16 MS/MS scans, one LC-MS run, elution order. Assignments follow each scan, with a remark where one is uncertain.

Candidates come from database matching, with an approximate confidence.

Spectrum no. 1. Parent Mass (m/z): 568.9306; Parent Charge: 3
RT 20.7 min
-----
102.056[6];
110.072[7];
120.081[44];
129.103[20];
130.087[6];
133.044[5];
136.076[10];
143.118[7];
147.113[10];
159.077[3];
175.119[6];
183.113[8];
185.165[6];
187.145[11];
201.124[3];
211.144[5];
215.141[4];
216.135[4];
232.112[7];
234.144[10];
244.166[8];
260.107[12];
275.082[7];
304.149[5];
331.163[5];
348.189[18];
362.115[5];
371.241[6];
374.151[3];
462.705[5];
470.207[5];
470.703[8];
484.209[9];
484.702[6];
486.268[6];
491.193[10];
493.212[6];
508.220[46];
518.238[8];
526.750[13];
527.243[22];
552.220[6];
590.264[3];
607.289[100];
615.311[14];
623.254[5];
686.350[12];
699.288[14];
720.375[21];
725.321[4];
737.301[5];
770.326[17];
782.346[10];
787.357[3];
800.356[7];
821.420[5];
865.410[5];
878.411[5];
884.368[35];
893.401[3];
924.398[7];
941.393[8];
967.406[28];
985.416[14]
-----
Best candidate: (+57.02)-FNAHGDANTIVC(+57.02)NSK [0.55] or FNAH(+57.02)GDANTIVC(+57.02)NSK [0.15]
The fragments leave the site open.
Peak identities for the leading candidate:
110.072: imm. H
120.081: imm. F
129.103: y1-H2O+
130.087: y1-NH3+
133.044: imm. C(cam)
147.113: y1+
187.145: TI-CO internal
215.141: TI internal
216.135: y2-H2O+
232.112: VC(+57.02)-CO internal
234.144: y2+
260.107: VC(+57.02) internal
275.082: C(+57.02)N internal
304.149: y5++
331.163: y3-NH3+
348.189: y3+
362.115: C(+57.02)NS internal
374.151: VC(+57.02)N internal
484.209: b9-H2O++
484.702: b9-NH3++
491.193: y4-NH3+
493.212: b9++
508.220: y4+
527.243: b4+
590.264: y5-NH3+
607.289: y5+
699.288: b6+
720.375: y6+
770.326: b7+
821.420: y7+
884.368: b8+
967.406: b9-H2O+
985.416: b9+

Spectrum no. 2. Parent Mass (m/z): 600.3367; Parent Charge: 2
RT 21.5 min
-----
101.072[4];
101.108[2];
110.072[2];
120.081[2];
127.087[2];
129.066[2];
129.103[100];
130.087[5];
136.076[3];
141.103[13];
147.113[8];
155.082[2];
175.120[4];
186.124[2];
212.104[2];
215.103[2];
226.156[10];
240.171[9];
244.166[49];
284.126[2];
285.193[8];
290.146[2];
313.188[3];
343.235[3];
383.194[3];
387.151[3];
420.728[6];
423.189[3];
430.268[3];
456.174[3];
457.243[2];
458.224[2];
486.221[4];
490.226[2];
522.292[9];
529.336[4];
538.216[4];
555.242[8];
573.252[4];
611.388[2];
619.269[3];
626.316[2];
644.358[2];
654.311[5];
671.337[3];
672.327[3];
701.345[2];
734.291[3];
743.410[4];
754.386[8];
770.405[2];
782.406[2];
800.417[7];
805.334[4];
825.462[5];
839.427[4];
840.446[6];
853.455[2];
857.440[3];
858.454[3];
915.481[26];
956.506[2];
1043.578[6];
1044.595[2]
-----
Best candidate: (+57.02)-VKGDVDVSVPK [0.90]
Mass error: +2.6 ppm | Intensity explained: 68% | Bond coverage: 10 of 10 | Source protein: Neuroblast differentiation-associated protein AHNAK (AHNAK, Q09666)
Peak identities:
101.108: imm. K
129.103: a1+
130.087: y1-NH3+
147.113: y1+
186.124: KG internal
215.103: DV internal
226.156: y2-H2O+
244.166: y2+
285.193: b2+
343.235: y3+
387.151: GDVD internal
420.728: y8-H2O++
430.268: y4+
457.243: b4+
522.292: y10++
529.336: y5+
644.358: y6+
654.311: b6-NH3+
671.337: b6+
770.405: b7+
839.427: b8-H2O+
840.446: y8-H2O+
857.440: b8+
858.454: y8+
915.481: y9+
956.506: b9+
1043.578: y10+

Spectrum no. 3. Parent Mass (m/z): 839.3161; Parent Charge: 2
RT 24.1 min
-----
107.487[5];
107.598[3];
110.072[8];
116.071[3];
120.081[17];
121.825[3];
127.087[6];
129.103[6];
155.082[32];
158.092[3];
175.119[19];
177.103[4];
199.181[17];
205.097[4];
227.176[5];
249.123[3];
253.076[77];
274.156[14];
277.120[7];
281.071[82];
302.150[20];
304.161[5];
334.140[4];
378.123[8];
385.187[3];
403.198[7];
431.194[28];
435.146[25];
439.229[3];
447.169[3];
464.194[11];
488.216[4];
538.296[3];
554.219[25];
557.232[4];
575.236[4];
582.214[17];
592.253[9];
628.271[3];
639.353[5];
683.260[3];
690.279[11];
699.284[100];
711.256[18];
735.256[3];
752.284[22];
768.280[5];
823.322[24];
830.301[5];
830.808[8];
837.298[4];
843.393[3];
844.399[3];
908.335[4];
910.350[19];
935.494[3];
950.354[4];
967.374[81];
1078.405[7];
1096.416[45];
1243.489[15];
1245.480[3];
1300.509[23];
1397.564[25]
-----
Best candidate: C(+39.99)HPGFEGSAC(+57.02)QC(+57.02)ER [0.75]
Peak identities:
110.072: imm. H
120.081: imm. F
127.087: PG-CO internal
155.082: PG internal
158.092: y1-NH3+
175.119: y1+
177.103: GF-CO internal
205.097: GF internal
249.123: FE-CO internal
253.076: a2+
277.120: FE internal
281.071: b2+
302.150: PGF internal
304.161: y2+
334.140: GFE internal
378.123: b3+
431.194: PGFE internal
435.146: b4+
447.169: y3-NH3+
464.194: y3+
488.216: PGFEG internal
554.219: a5+
582.214: b5+
592.253: y4+
683.260: a6+
690.279: y12-H2O++
699.284: y12++
711.256: b6+
735.256: y5-NH3+
752.284: y5+
768.280: b7+
823.322: y6+
830.808: precursor-NH3++
837.298: b8-H2O+
908.335: b9-H2O+
910.350: y7+
950.354: y8-NH3+
967.374: y8+
1078.405: y9-H2O+
1096.416: y9+
1243.489: y10+
1300.509: y11+
1397.564: y12+

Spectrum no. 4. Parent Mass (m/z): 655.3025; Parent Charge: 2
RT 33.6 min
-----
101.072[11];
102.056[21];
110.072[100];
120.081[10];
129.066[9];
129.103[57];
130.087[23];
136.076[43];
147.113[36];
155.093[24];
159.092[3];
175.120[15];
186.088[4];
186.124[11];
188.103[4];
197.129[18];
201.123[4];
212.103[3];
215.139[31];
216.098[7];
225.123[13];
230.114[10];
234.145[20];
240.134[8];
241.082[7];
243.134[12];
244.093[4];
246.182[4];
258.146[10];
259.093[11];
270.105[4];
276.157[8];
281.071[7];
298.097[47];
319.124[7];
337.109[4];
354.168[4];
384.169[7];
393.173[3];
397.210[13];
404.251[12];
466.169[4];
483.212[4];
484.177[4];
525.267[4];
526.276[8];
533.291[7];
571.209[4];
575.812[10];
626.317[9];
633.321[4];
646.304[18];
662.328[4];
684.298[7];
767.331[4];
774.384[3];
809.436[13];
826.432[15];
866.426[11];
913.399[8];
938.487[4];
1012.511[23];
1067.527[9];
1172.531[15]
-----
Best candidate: HC(+57.02)WSLTQYSK [0.99]
Mass error: -1.3 ppm | Intensity explained: 65% | Bond coverage: 9 of 9 | Source protein: Glycogenin-1 (GYG1, P46976)
Peak identities:
101.072: imm. Q
110.072: imm. H
129.103: y1-H2O+
130.087: y1-NH3+
136.076: imm. Y
147.113: y1+
159.092: imm. W
197.129: LT-H2O internal
201.123: SL internal
212.103: TQ-H2O internal
215.139: LT internal
230.114: TQ internal
234.145: y2+
270.105: a2+
298.097: b2+
384.169: b6-H2O++
393.173: b6++
397.210: y3+
466.169: b3-H2O+
484.177: b3+
525.267: y4+
571.209: b4+
626.317: y5+
646.304: precursor-H2O++
684.298: b5+
767.331: b6-H2O+
826.432: y7+
913.399: b7+
1012.511: y8+
1172.531: y9+

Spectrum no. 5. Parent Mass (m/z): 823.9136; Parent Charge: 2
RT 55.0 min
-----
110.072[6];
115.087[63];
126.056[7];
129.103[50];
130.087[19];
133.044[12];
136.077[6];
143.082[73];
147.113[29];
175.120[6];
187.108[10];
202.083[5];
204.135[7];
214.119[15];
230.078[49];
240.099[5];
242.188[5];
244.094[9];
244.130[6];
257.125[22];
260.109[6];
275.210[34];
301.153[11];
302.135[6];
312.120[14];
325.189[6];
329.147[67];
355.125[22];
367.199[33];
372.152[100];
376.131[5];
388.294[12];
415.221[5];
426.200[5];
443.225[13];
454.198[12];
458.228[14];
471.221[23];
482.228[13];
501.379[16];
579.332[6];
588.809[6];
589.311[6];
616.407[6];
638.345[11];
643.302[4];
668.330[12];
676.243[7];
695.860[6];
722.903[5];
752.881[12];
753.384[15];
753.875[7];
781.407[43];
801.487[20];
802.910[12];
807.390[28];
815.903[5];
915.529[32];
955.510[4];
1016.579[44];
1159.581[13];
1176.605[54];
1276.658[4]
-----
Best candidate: (+43.01)-VNDVC(+57.02)TNGQDLIKK [0.85]
Mass error: +2.0 ppm | Intensity explained: 74% | Bond coverage: 12 of 13 | Source protein: Spectrin alpha chain, non-erythrocytic 1 (SPTAN1, Q13813)
Peak identities:
115.087: a1+
129.103: y1-H2O+
130.087: y1-NH3+
133.044: imm. C(cam)
143.082: b1+
147.113: y1+
202.083: ND-CO internal
230.078: ND internal
240.099: b2-NH3+
242.188: IK internal
244.094: QD internal
257.125: b2+
260.109: VC(+57.02) internal
275.210: y2+
329.147: NDV internal
355.125: b3-NH3+
372.152: b3+
376.131: C(+57.02)TN internal
388.294: y3+
443.225: a4+
454.198: b4-NH3+
471.221: b4+
501.379: y4+
588.809: y10++
589.311: y10++ 13C
616.407: y5+
638.345: y11++
695.860: y12++
752.881: y13++
753.384: y13++ 13C
801.487: y7+
915.529: y8+
1016.579: y9+
1159.581: y10-NH3+
1176.605: y10+

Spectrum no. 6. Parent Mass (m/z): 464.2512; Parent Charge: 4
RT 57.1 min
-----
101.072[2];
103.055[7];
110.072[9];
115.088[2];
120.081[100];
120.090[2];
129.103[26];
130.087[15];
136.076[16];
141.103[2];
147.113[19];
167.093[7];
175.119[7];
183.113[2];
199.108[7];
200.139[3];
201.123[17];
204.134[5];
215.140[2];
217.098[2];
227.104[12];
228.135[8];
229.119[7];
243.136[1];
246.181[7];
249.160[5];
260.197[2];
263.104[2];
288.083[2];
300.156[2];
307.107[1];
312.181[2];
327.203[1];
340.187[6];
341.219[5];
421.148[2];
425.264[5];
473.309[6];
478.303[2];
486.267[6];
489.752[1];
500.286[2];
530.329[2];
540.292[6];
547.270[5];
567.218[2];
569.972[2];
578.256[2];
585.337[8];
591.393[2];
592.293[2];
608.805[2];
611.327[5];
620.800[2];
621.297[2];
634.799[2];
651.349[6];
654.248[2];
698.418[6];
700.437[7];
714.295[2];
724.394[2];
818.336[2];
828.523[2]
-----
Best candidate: FDEH(+57.02)QSKPEILNLVK [0.40] or (+57.02)-FDEHQSKPEILNLVK [0.25] or FDE(+57.02)HQSKPEILNLVK [0.05]
The fragments leave the site open.
Peak identities for the leading candidate:
101.072: imm. Q
110.072: imm. H
120.081: imm. F
129.103: y1-H2O+
130.087: y1-NH3+
147.113: y1+
199.108: PE-CO internal
200.139: LN-CO internal
215.140: EI-CO internal
227.104: PE internal
228.135: LN internal
243.136: EI internal
246.181: y2+
263.104: b2+
327.203: NLV internal
340.187: PEI internal
341.219: ILN internal
473.309: y4+
567.218: DEH(+57.02)Q internal
569.972: b14+++
578.256: b9++
634.799: b10++
714.295: b5+
828.523: y7+

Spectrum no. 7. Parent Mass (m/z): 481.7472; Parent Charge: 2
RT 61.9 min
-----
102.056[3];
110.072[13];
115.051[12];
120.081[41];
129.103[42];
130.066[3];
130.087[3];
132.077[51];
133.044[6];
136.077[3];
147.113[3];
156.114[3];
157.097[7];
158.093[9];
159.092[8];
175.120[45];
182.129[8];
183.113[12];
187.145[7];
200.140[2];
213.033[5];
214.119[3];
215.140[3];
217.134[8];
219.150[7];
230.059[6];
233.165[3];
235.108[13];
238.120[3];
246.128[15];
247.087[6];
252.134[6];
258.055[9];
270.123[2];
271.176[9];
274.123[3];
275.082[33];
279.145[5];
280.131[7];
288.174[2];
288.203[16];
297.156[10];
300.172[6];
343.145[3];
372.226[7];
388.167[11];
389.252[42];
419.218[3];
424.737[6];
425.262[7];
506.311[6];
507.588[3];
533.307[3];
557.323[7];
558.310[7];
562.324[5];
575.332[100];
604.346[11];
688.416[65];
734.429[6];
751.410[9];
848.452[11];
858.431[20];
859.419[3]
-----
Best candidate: NC(+57.02)LWTLR [0.99]
Mass error: -0.5 ppm | Intensity explained: 53% | Bond coverage: 6 of 6
Peak identities:
133.044: imm. C(cam)
158.093: y1-NH3+
159.092: imm. W
175.120: y1+
187.145: TL-CO internal
215.140: TL internal
246.128: C(+57.02)L-CO internal
247.087: a2+
258.055: b2-NH3+
271.176: y2-NH3+
274.123: C(+57.02)L internal
275.082: b2+
288.203: y2+
300.172: LW internal
372.226: y3-NH3+
388.167: b3+
389.252: y3+
557.323: y4-H2O+
558.310: y4-NH3+
575.332: y4+
688.416: y5+
848.452: y6+

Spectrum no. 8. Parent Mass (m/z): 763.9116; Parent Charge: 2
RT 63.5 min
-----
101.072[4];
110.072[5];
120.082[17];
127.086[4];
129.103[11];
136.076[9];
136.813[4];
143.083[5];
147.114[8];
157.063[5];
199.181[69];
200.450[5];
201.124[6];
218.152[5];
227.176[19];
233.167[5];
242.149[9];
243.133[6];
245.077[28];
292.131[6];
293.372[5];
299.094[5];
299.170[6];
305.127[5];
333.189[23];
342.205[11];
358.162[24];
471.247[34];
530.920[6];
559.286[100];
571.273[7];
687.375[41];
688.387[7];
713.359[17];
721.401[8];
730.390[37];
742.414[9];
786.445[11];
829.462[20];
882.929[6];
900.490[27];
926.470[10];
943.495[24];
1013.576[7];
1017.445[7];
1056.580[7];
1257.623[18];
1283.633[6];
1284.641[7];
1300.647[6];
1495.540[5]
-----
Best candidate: IIDELNVK(+43.01)PEGTR [0.90]
Mass error: -0.9 ppm | Intensity explained: 61% | Bond coverage: 8 of 12 | Source protein: Collagen alpha-3(VI) chain (COL6A3, P12111)
Peak identities:
199.181: a2+
227.176: b2+
243.133: EL internal
245.077: DE internal
333.189: y3+
342.205: b3+
358.162: IDE internal
471.247: b4+
559.286: y5+
713.359: y6-NH3+
730.390: y6+
829.462: y7+
926.470: y8-NH3+
943.495: y8+
1056.580: y9+
1283.633: y11-NH3+
1284.641: y11-NH3+ 13C
1300.647: y11+

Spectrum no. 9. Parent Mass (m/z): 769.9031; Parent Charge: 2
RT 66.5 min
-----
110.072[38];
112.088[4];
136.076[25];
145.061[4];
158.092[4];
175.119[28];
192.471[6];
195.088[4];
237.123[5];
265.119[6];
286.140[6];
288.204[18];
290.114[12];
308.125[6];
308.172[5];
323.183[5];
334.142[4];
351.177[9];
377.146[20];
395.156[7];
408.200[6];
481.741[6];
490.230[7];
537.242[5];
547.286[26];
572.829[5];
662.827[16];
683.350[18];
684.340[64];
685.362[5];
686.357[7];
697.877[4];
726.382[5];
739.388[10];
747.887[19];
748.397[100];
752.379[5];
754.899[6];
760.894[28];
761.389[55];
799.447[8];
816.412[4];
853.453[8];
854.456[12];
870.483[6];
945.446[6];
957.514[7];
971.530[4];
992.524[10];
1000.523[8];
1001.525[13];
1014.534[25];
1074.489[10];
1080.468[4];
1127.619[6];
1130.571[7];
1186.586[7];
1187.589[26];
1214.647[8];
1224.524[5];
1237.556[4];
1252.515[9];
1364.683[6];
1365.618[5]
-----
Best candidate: (+43.01)-TYSLGSALRPSTSR [0.40]
Peak identities:
112.088: imm. R-NH3
136.076: imm. Y
145.061: b1+
158.092: y1-NH3+
175.119: y1+
286.140: PST internal
290.114: b2-H2O+
308.125: b2+
377.146: b3-H2O+
395.156: b3+
490.230: b4-H2O+
547.286: y5+
572.829: y11++
686.357: y6-NH3+
697.877: y13++
760.894: precursor-H2O++
761.389: precursor-NH3++
799.447: y7-NH3+
870.483: y8-NH3+
957.514: y9-NH3+
992.524: b9+
1014.534: y10-NH3+
1127.619: y11-NH3+
1214.647: y12-NH3+
1364.683: b13+

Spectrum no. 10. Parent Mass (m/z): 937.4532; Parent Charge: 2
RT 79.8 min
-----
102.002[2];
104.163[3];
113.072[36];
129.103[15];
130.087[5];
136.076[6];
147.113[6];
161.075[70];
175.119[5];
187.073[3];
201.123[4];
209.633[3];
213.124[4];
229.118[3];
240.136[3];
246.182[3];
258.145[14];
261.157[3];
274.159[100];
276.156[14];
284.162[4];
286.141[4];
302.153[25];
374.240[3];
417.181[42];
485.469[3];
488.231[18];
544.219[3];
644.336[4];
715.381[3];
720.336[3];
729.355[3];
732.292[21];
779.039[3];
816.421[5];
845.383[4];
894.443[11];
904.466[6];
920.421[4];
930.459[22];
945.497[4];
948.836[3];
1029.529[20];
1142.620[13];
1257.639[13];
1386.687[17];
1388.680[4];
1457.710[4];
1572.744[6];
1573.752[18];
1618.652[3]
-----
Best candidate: (+57.02)-MLDAEDIVNTARPDEK [0.70]
Peak identities:
129.103: y1-H2O+
130.087: y1-NH3+
147.113: y1+
161.075: a1+
187.073: DA internal
201.123: LD-CO internal
229.118: LD internal
258.145: y2-H2O+
274.159: a2+
276.156: y2+
302.153: b2+
417.181: b3+
488.231: y4+
644.336: y5+
715.381: y6+
729.355: y13++
732.292: b6+
816.421: y7+
845.383: b7+
930.459: y8+
1029.529: y9+
1142.620: y10+
1257.639: y11+
1386.687: b12+
1457.710: y13+
1572.744: y14+

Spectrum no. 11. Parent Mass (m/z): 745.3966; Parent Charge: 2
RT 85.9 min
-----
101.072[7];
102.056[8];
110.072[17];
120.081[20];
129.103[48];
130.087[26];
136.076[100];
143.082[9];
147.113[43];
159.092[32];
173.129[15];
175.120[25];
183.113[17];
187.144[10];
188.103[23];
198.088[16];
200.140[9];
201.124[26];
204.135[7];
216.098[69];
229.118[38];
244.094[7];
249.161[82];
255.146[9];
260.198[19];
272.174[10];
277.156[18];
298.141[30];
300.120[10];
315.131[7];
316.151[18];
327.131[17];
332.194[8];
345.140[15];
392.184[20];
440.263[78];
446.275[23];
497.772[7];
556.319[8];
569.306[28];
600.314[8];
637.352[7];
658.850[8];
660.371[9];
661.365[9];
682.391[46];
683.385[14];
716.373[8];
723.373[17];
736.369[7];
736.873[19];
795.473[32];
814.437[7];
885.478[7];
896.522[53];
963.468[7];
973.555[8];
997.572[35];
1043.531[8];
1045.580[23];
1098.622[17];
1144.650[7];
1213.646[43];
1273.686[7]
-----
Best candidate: YLDTTTLIEPAPR [0.99]
Mass error: -2.5 ppm | Intensity explained: 50% | Bond coverage: 10 of 12 | Source protein: Crk-like protein (CRKL, P46109)
Peak identities:
102.056: imm. E
136.076: imm. Y
175.120: y1+
201.124: LD-CO internal
229.118: LD internal
249.161: a2+
255.146: y2-NH3+
272.174: y2+
277.156: b2+
298.141: EPA internal
392.184: b3+
440.263: y4+
569.306: y5+
682.391: y6+
795.473: y7+
896.522: y8+
997.572: y9+
1098.622: y10+
1213.646: y11+

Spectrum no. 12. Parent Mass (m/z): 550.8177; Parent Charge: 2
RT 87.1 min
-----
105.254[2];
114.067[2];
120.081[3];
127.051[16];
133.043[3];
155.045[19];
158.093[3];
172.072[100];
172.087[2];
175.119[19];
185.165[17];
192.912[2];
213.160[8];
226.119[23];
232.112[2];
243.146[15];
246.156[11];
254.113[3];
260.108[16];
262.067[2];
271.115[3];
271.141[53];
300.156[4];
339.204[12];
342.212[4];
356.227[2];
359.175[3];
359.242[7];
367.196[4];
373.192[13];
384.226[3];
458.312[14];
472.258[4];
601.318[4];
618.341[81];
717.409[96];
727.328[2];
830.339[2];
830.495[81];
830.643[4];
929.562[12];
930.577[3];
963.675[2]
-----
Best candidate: GNVLVC(+57.02)VLAR [0.99]
Mass error: +3.3 ppm | Intensity explained: 87% | Bond coverage: 8 of 9 | Source protein: Hemoglobin subunit delta (HBD, P02042)
Peak identities:
133.043: imm. C(cam)
155.045: b2-NH3+
158.093: y1-NH3+
172.072: b2+
175.119: y1+
185.165: VL-CO internal
213.160: VL internal
232.112: VC(+57.02)-CO internal
243.146: a3+
246.156: y2+
254.113: b3-NH3+
260.108: VC(+57.02) internal
271.141: b3+
342.212: y3-NH3+
359.175: VC(+57.02)V internal
359.242: y3+
367.196: b4-NH3+
373.192: LVC(+57.02) internal
384.226: b4+
458.312: y4+
472.258: VLVC(+57.02) internal
601.318: y5-NH3+
618.341: y5+
717.409: y6+
830.495: y7+
929.562: y8+

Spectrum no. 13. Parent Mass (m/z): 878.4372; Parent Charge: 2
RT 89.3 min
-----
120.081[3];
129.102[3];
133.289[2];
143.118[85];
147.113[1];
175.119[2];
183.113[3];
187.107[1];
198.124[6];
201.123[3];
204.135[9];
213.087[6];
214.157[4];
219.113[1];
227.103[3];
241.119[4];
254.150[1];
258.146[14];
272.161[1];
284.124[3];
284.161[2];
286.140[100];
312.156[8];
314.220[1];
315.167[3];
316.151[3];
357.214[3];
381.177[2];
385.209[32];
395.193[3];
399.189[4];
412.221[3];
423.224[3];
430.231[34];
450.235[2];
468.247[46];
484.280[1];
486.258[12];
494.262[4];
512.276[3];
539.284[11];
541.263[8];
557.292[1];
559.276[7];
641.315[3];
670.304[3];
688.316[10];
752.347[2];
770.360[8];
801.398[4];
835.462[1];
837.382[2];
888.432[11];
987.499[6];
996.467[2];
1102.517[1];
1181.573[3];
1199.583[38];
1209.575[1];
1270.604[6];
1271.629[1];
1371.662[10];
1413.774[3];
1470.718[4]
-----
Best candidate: (+57.02)-IDVTAPDVSIEEPEGK [0.70]
Peak identities:
129.102: y1-H2O+
143.118: a1+
147.113: y1+
183.113: VT-H2O internal
187.107: y2-NH3+
201.123: VT internal
204.135: y2+
213.087: PD internal
227.103: EP internal
254.150: VTA-H2O internal
258.146: a2+
272.161: VTA internal
284.124: APD internal
286.140: b2+
312.156: PDV internal
315.167: y3-H2O+
316.151: y3-NH3+
357.214: a3+
385.209: b3+
399.189: PDVS internal
412.221: y4-H2O+
430.231: y4+
468.247: b4-H2O+
486.258: b4+
494.262: y9++
512.276: PDVSI internal
539.284: b5-H2O+
541.263: y5-H2O+
557.292: b5+
559.276: y5+
641.315: PDVSIE internal
670.304: y6-H2O+
688.316: y6+
801.398: y7+
888.432: y8+
987.499: y9+
1102.517: y10+
1181.573: y11-H2O+
1199.583: y11+
1270.604: y12+
1371.662: y13+
1470.718: y14+

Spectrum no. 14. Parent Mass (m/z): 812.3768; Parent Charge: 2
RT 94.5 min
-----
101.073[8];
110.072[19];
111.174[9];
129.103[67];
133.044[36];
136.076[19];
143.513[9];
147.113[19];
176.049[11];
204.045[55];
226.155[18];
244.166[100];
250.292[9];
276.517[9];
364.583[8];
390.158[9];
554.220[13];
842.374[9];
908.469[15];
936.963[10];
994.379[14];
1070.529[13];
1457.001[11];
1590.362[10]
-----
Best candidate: (+43.01)-C(+57.02)VNHYGGYLC(+57.02)LPK [0.40]
Peak identities:
110.072: imm. H
129.103: y1-H2O+
133.044: imm. C(cam)
136.076: imm. Y
147.113: y1+
176.049: a1+
204.045: b1+
226.155: y2-H2O+
244.166: y2+
554.220: b4+
994.379: b8+
1070.529: y9+

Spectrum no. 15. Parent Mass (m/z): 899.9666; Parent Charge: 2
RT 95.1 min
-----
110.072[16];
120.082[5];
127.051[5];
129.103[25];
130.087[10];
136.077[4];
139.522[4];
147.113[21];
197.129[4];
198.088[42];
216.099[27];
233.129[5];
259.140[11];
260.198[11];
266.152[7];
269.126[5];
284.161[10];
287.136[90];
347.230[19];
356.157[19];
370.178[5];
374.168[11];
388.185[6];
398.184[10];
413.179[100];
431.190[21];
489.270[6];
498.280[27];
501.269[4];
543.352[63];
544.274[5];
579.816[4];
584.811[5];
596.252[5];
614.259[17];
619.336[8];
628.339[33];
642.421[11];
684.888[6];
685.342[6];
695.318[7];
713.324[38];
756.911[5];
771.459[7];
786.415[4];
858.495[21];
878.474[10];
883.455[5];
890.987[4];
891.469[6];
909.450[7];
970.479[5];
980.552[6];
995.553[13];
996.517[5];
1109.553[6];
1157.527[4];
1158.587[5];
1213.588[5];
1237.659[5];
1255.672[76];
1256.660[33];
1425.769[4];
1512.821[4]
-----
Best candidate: (+43.01)-TAASGIPYHSEVPVSLK [0.90]
Mass error: -4.1 ppm | Intensity explained: 83% | Bond coverage: 14 of 16 | Source protein: Spectrin beta chain, non-erythrocytic 1 (SPTBN1, Q01082)
Peak identities:
110.072: imm. H
129.103: y1-H2O+
130.087: y1-NH3+
136.077: imm. Y
147.113: y1+
197.129: VP internal
198.088: b2-H2O+
216.099: b2+
259.140: a3+
260.198: y2+
266.152: PVS-H2O internal
269.126: b3-H2O+
284.161: PVS internal
287.136: b3+
347.230: y3+
356.157: b4-H2O+
374.168: b4+
398.184: PYH internal
413.179: b5-H2O+
431.190: b5+
498.280: y9++
543.352: y5+
544.274: b6+
579.816: y10++
614.259: PYHSE internal
619.336: y11-H2O++
628.339: y11++
642.421: y6+
684.888: y12++
713.324: PYHSEV internal
756.911: y14++
771.459: y7+
858.495: y8+
995.553: y9+
1157.527: b11+
1237.659: y11-H2O+
1255.672: y11+
1425.769: y13+
1512.821: y14+

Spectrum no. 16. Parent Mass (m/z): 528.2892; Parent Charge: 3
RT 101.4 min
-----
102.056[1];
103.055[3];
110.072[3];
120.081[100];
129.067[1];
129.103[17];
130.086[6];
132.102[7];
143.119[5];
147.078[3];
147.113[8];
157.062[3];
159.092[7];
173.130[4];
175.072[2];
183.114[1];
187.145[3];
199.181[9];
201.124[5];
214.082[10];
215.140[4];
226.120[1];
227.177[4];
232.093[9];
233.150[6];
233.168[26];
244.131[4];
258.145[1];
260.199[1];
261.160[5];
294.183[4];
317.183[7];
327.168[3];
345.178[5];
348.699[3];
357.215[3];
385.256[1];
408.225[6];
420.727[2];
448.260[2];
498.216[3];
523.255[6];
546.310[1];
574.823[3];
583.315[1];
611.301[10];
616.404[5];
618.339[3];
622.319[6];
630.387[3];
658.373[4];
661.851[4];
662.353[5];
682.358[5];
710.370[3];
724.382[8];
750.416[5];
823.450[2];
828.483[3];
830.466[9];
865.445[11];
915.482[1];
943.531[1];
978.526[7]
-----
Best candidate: FLSSGLIDKVDNFK [0.99]
Mass error: +3.5 ppm | Intensity explained: 71% | Bond coverage: 12 of 13 | Source protein: Transmembrane protein 43 (TMEM43, Q9BTV4)
Peak identities:
120.081: imm. F
129.103: y1-H2O+
130.086: y1-NH3+
147.078: SS-CO internal
147.113: y1+
157.062: SS-H2O internal
173.130: LS-CO internal
175.072: SS internal
183.114: LS-H2O internal
199.181: LI-CO internal
201.124: LS internal
214.082: SSG-H2O internal
227.177: LI internal
232.093: SSG internal
233.168: a2+
244.131: DK internal
258.145: SGL internal
261.160: b2+
294.183: y2+
345.178: LSSG internal
357.215: IDK internal
408.225: y3+
523.255: y4+
546.310: y9++
574.823: y10++
618.339: y11++
622.319: y5+
661.851: y12++
662.353: y12++ 13C
710.370: b13-NH3++
750.416: y6+
865.445: y7+
943.531: b9-H2O+
978.526: y8+

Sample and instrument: Organism(s): Homo sapiens. Snap-frozen tissue washed in PBS, lysed in 8 M urea with sonication, trypsin digested, C18 cleanup; 1 µg peptides on nano-LC Q Exactive, 240 min gradient, label-free DDA. Sample conditions: material: brain tumor tissue; clinical group: meningioma. Protein digestion was performed with trypsin. Note that the data were acquired on Q Exactive with HCD fragmentation.